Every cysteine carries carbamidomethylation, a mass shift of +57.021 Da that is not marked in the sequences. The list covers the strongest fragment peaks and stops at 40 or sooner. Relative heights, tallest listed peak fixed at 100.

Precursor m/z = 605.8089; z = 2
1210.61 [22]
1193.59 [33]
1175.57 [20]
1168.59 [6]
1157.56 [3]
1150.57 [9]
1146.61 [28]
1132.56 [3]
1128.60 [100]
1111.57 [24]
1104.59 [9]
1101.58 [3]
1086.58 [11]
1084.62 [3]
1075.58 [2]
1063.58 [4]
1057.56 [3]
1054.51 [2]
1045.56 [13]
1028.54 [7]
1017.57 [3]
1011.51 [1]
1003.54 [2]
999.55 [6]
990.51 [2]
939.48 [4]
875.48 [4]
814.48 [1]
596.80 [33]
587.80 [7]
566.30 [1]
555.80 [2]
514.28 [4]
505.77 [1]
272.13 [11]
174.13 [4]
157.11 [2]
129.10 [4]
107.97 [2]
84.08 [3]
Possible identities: {"RDRRIYANM(ox)": "50%", "something unlisted": "50%"}
Peak identities:
* 272.13 = b2
* 514.28 = b8-H2O(2+)
* 596.80 = p-H2O(2+)
* 875.48 = y7-CH4SO
* 939.48 = y7
* 990.51 = y8-CH4SO
* 1017.57 = a8
* 1028.54 = b8-NH3
* 1045.56 = b8
* 1054.51 = y8
* 1210.61 = p

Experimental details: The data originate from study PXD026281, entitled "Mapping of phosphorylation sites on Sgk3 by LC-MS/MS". Source species: Homo sapiens. The study maps phosphorylation sites on recombinant human Sgk3 kinase purified from two expression hosts, insect Sf9 cells and human HEK 293T cells, to check stimulation loop, turn motif and hydrophobic motif phosphorylation. Each purified protein was digested with GluC and analysed by LC-MS/MS. Recorded for this sample: strain: HEK 293T cells (expression host); material: purified recombinant Sgk3 protein; extract: GluC digest. Digestion protease: Glu-C. Source instrument: Q Exactive. Fragment m/z values are singly charged equivalents where a charge could be assigned, and as recorded otherwise.